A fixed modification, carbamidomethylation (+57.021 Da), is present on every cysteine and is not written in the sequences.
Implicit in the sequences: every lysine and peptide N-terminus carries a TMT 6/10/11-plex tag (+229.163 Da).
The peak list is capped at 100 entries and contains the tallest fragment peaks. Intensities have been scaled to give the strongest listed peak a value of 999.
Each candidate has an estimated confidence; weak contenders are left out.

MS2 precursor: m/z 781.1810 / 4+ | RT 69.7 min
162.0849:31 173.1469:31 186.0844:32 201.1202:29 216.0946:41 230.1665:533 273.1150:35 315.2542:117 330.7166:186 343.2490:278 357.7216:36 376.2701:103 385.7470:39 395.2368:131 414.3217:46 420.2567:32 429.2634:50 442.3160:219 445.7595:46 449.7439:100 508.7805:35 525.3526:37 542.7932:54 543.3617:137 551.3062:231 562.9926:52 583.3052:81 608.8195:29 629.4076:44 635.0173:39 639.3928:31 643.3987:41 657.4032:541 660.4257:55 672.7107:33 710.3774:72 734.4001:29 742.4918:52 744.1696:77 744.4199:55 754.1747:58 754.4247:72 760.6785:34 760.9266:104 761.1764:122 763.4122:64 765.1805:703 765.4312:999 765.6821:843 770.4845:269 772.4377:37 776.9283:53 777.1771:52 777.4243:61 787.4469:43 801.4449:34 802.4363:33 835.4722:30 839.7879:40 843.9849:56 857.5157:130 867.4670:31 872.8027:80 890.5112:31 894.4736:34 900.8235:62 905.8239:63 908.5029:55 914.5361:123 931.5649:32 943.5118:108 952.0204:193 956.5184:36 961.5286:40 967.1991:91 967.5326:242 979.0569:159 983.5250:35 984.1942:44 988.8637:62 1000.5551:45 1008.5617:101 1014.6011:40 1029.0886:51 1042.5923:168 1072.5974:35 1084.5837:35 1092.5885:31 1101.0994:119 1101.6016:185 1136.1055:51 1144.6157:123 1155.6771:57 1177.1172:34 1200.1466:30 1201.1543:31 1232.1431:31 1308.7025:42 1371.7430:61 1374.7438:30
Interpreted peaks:
ion	m/z
y_1	376.2701
y_3	660.4257
y_3++	330.7166
y_4++	395.2368
y_5	890.5112
y_5++	445.7595
y_7++	583.3052
b_1	343.2490
b_2	442.3160
b_3	543.3617
b_4	657.4032
b_5	770.4845
b_6	857.5157
b_7	914.5361
b_8	1042.5923
b_9	1155.6771
b_11	1371.7430
b_14++	979.0569
y_3-NH3	643.3987
y_4-NH3	772.4377
y_7-CH4SO	1101.6016
y_7-CH4SO++	551.3062
y_10-NH3++	867.4670
b_3-H2O	525.3526
b_4-H2O	639.3928
a_1	315.2542
a_2	414.3217
a_4	629.4076
a_5	742.4918
a_8	1014.6011
precursor-CH4SO++++	765.1805
precursor-NH3++++	776.9283
internal SGQ	273.1150
cleaved tag	230.1665
precursor-CH4SO++++ 13C	765.4312
precursor-CH4SO++++ 13C2	765.6821
precursor-NH3++++ 13C	777.1771
precursor-NH3++++ 13C2	777.4243
Possible sequences:
1. LVTNLSGQLSELKDQM(+15.99)TEQRK (prob. 0.99)
Calculated mass: 3120.7421 Da; Error: -15.1 ppm; Intensity explained: 66%; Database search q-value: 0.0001; Neutral mass: 3120.695 Da

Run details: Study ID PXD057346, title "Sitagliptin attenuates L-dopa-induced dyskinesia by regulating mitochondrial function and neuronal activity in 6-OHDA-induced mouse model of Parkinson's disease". Sampled organism(s): Mus musculus. The sample: run type: fraction series; material: striatum; mixed conditions: vehicle + L-dopa and sitagliptin + L-dopa; fraction: fraction 01. Enzyme: trypsin. For these measurements the instrument was Orbitrap Exploris 240 and fragmentation was done by HCD.